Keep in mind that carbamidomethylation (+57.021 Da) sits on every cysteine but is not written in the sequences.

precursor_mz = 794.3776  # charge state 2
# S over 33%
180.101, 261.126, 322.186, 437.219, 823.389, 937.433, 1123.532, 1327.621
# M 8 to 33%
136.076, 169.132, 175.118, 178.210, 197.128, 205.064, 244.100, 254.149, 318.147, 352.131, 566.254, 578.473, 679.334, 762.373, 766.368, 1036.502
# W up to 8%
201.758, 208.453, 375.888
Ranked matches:
1. LM[Oxidation]GFSVNGSLEDFR (very high, 99%)
Modifications: oxidation on M2 | Explained intensity: 70% | Cleavages seen: 11 of 13 | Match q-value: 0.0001 | Protein: Deazaflavin-dependent nitroreductase family protein (MSMEI_1937, I7FI08) | Taxon: Mycolicibacterium smegmatis | Measured neutral mass: 1586.741 Da
Assignments: 175.118 [y1], 322.186 [y2], 566.254 [y4], 679.334 [y5], 766.368 [y6], 823.389 [y7], 937.433 [y8], 1036.502 [y9], 1123.532 [y10], 1327.621 [y12], 261.126 [b2], 318.147 [b3], 197.128 [b2-CH4SO], 254.149 [b3-CH4SO], 762.373 [p-CH4SO 2+], 205.064 [int M[Oxidation]G], 352.131 [int M[Oxidation]GF]

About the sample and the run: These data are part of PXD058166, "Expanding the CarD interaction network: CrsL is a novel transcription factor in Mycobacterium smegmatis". Origin (species): Mycolicibacterium smegmatis. Peptides were produced with trypsin as the protease. Instrument: Orbitrap Fusion Lumos; fragmentation: HCD.